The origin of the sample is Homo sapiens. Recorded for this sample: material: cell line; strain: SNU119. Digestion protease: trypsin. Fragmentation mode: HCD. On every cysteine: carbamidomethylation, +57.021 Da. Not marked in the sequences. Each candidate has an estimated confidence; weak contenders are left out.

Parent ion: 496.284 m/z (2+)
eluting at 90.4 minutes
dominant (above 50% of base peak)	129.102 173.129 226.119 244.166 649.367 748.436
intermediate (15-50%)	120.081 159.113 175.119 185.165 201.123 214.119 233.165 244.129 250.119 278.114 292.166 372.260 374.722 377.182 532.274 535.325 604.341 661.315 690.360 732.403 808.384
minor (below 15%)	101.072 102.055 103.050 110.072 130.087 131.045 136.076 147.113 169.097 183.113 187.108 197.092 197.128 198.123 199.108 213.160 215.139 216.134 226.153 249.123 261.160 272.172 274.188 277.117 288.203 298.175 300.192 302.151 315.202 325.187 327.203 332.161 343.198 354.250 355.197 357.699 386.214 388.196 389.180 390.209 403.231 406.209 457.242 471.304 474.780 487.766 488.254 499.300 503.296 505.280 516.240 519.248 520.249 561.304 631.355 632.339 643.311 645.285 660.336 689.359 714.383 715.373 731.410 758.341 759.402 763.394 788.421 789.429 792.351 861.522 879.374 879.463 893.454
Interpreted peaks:
* 147.113 = y1 +K
* 244.166 = y2 +P
* 372.260 = y3 +K
* 535.325 = y4 +Y
* 649.367 = y5 +N
* 325.187 = y5++
* 748.436 = y6 +V
* 374.722 = y6++
* 861.522 = y7 +I
* 131.045 = b1 +[Carbamyl]-S
* 244.129 = b2 +I
* 343.198 = b3 +V
* 457.242 = b4 +N
* 129.102 = y1-H2O
* 130.087 = y1-NH3
* 354.250 = y3-H2O
* 632.339 = y5-NH3
* 731.410 = y6-NH3
* 226.119 = b2-H2O
* 103.050 = a1
* 216.134 = a2
* 315.202 = a3
* 487.766 = prec-NH3++
* 327.203 = internal IVN
* 377.182 = internal VNY
* 406.209 = internal NYK
* 505.280 = internal VNYK
* 136.076 = imm Y
Putative peptide: [Carbamyl]-SIVNYKPK - 99%
PTMs: carbamylation on the N-terminus
Explained intensity: 45%
Precursor neutral mass: 990.553 Da